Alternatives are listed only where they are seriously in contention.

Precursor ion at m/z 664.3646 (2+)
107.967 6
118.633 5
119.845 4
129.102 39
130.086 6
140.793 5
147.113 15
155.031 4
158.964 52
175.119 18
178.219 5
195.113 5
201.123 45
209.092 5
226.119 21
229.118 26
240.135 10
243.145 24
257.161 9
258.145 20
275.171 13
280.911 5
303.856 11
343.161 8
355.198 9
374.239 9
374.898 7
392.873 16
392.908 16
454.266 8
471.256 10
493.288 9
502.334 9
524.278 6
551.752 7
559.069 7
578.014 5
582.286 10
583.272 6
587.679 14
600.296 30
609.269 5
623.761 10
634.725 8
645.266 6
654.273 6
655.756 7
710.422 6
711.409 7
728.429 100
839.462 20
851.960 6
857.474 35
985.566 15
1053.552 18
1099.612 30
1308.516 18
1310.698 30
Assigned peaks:
728.429,y6
201.123,a2
129.102,y1-18
857.474,y7
600.296,b5
1099.612,y9
229.118,b2
243.145,internal NK
839.462,y7-18
258.145,y2-17
1053.552,b9
985.566,y8
147.113,y1
275.171,y2
471.256,b4
582.286,b5-18
374.239,y3
502.334,y4
355.198,internal KEP
493.288,y8^2+
257.161,y2-18
454.266,internal PEKV
343.161,b3
711.409,y6-17
130.086,y1-17
710.422,y6-18
583.272,b5-17
First choice: DLNKEPEKVQK
Conf.: high
Modified residues: none
Error: +0.2 ppm
Matched intensity: 62%
Bond coverage: 8 of 10
Protein match: Phosphate/phosphite/phosphonate ABC transporter, periplasmic binding protein (NCAV_0018, A0A2K5ANJ4)
Organism: Candidatus Nitrosocaldus
Order not shown by the fragments: D1-L2, P6-E7

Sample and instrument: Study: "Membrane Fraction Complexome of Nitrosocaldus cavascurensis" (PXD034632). This one is from Candidatus Nitrosocaldus cavascurensis. Digested with trypsin. Instrument | Q Exactive HF. These are deconvoluted peaks, so an ion of higher charge, the precursor included, can appear at its 1+ m/z.